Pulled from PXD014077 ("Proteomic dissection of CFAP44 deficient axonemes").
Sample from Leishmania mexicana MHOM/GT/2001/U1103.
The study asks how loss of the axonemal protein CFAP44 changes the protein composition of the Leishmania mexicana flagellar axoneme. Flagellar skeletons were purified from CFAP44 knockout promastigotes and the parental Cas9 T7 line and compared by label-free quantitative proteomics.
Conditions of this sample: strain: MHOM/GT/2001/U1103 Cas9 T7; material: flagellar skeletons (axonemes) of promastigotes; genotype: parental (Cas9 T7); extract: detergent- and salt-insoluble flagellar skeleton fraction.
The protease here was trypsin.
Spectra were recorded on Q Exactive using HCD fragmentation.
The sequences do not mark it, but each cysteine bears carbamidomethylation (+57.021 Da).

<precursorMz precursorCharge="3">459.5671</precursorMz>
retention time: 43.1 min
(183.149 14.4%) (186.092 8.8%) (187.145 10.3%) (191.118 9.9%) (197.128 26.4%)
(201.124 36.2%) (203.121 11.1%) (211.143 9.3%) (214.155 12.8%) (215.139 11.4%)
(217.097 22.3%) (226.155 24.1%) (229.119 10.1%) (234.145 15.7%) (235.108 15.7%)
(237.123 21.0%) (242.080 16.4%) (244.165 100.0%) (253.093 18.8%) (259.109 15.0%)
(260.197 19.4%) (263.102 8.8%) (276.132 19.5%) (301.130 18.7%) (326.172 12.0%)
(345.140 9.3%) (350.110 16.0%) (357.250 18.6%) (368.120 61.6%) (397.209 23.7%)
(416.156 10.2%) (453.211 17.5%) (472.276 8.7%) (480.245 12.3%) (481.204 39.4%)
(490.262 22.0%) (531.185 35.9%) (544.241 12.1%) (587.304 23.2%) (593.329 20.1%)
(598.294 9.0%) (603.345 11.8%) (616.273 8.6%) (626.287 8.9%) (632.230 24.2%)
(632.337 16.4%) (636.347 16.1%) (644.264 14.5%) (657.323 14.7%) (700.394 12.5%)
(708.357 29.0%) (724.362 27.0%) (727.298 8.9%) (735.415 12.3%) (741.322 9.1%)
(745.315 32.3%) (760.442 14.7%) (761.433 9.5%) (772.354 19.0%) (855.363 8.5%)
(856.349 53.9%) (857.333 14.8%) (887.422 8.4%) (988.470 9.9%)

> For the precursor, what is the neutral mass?
1375.679 Da; that is (m/z − 1.00728) times 3.

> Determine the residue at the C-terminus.
Lysine, written K.

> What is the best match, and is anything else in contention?
FQLTYHDDLPK
Est. probability: 0.99

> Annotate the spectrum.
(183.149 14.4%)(?) (186.092 8.8%)(?) (187.145 10.3%)(?) (191.118 9.9%)(?) (197.128 26.4%)(?)
(201.124 36.2%)(?) (203.121 11.1%)(?) (211.143 9.3%)(?) (214.155 12.8%)(?) (215.139 11.4%)(?)
(217.097 22.3%)(?) (226.155 24.1%)(y2-H2O) (229.119 10.1%)(?) (234.145 15.7%)(?) (235.108 15.7%)(?)
(237.123 21.0%)(?) (242.080 16.4%)(?) (244.165 100.0%)(y2) (253.093 18.8%)(?) (259.109 15.0%)(b2-NH3)
(260.197 19.4%)(?) (263.102 8.8%)(?) (276.132 19.5%)(b2) (301.130 18.7%)(?) (326.172 12.0%)(internal-DLP)
(345.140 9.3%)(?) (350.110 16.0%)(?) (357.250 18.6%)(y3) (368.120 61.6%)(internal-HDD) (397.209 23.7%)(?)
(416.156 10.2%)(internal-YHD) (453.211 17.5%)(b7 2+) (472.276 8.7%)(y4) (480.245 12.3%)(?) (481.204 39.4%)(internal-HDDL)
(490.262 22.0%)(b4) (531.185 35.9%)(internal-YHDD) (544.241 12.1%)(?) (587.304 23.2%)(y5) (593.329 20.1%)(?)
(598.294 9.0%)(?) (603.345 11.8%)(?) (616.273 8.6%)(?) (626.287 8.9%)(?) (632.230 24.2%)(?)
(632.337 16.4%)(?) (636.347 16.1%)(?) (644.264 14.5%)(?) (657.323 14.7%)(?) (700.394 12.5%)(?)
(708.357 29.0%)(?) (724.362 27.0%)(y6) (727.298 8.9%)(?) (735.415 12.3%)(?) (741.322 9.1%)(?)
(745.315 32.3%)(?) (760.442 14.7%)(?) (761.433 9.5%)(?) (772.354 19.0%)(?) (855.363 8.5%)(?)
(856.349 53.9%)(?) (857.333 14.8%)(?) (887.422 8.4%)(y7) (988.470 9.9%)(y8)

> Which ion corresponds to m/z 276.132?
m/z: 276.132 | Ion: b2 | Description: the first 2 residues (FQ), charge 1+